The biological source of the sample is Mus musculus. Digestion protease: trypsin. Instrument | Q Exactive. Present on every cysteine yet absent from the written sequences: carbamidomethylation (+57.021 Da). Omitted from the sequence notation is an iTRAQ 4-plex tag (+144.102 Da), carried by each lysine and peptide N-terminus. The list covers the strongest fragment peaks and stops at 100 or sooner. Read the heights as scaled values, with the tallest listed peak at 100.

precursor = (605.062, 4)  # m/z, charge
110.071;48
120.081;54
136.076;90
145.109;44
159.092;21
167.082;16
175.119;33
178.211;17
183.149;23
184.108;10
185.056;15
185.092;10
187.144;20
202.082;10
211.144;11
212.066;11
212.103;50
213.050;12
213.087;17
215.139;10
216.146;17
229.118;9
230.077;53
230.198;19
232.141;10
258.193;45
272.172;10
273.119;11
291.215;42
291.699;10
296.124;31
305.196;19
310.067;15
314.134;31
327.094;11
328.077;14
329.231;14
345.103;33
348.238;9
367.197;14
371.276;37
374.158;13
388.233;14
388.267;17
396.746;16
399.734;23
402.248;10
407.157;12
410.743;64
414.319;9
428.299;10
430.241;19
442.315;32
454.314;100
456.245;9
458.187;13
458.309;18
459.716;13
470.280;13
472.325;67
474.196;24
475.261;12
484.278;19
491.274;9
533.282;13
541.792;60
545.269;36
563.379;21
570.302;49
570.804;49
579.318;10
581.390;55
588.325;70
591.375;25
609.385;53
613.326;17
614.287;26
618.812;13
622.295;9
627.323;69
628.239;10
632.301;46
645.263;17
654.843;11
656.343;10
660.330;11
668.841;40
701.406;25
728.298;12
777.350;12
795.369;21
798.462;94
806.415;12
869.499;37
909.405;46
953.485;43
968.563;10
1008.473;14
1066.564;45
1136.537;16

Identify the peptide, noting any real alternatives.
AVDDSYNVQPDTVAPIWNLR 0.99

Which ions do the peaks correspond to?
175.119 is y1, 402.248 is y3, 588.325 is y4, 701.406 is y5, 798.462 is y6, 399.734 is y6(2+), 869.499 is y7, 968.563 is y8, 216.146 is b1, 430.241 is b3, 545.269 is b4, 632.301 is b5, 795.369 is b6, 909.405 is b7, 1008.473 is b8, 1136.537 is b9, 614.287 is b5-18, 777.350 is b6-18, 806.415 is p(3+), 296.124 is int PDT-18, 314.134 is int PDT, 136.076 is immonium Y, 159.092 is immonium W, 145.109 is tag ion

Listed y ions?
y1, y3, y4, y5, y6, y7 and y8.

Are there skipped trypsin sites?
There are none.

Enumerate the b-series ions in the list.
b1, b3, b4, b5, b6, b7, b8 and b9.